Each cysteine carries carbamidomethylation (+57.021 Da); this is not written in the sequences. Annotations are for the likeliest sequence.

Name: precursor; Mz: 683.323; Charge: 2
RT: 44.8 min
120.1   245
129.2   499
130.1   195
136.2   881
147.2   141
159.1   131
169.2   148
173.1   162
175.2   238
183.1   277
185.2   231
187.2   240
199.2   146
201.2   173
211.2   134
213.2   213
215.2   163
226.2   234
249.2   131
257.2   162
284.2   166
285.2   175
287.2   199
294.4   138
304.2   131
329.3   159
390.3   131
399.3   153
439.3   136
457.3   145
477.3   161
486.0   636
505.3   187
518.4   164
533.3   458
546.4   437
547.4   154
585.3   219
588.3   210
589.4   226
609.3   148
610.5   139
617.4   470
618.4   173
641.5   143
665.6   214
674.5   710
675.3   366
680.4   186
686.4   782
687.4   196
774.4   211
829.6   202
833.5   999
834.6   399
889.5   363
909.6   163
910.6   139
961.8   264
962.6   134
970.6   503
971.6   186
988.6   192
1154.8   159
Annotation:
833.5 → y7
136.2 → imm(Y)
686.4 → y6
674.5 → precursor-H2O^2
486.0 → y8^2
970.6 → y8
533.3 → b4
834.6 → y7+i
120.1 → imm(F)
175.2 → y1
585.3 → y5
687.4 → y6+i
505.3 → a4
680.4 → b5
971.6 → y8+i
215.2 → b2-H2O
329.3 → y3
457.3 → y4
439.3 → y4-H2O
Peptide candidates:
- [Formyl]-FGYHFTQQGPR [very low]
Measured neutral mass: 1364.631 Da

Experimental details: The sample analysed here came from Homo sapiens. Label-free proteomic profiling of healthy human skeletal muscle biopsies from two groups, to describe molecular differences in muscle under physiological conditions. The proteomes of the two groups were compared as part of a combined morphological, transcriptomic and proteomic study. Sample conditions: material: skeletal muscle biopsy; clinical group: healthy (no neuromuscular disorder); extract: whole tissue protein lysate, tryptic digest. Protein cleavage by trypsin. Data were collected with HCD fragmentation on Orbitrap Fusion Lumos. Fragment masses are of low resolution, good to about 0.5 m/z.